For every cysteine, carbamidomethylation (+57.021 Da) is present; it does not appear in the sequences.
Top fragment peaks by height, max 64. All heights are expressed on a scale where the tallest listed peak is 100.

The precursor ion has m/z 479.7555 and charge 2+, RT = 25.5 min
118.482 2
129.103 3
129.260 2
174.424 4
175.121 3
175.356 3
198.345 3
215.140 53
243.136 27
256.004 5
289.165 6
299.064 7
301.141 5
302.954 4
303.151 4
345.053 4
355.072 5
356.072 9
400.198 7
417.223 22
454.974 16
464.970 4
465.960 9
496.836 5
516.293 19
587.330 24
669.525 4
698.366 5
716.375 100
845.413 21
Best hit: LEEAVQNR
Confidence: 0.99
PTMs: none; Intensity explained: 75%; Protein's organism: Homo sapiens; Measured neutral mass: 957.496 Da; Order taken from the database: none
Assigned peaks: 175.121 (y1); 215.140 (a2); 243.136 (b2); 289.165 (y2); 400.198 (y3-17); 417.223 (y3); 516.293 (y4); 587.330 (y5); 698.366 (y6-18); 716.375 (y6); 845.413 (y7)

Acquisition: The sample was sourced from Homo sapiens. Fragmentation technique: HCD.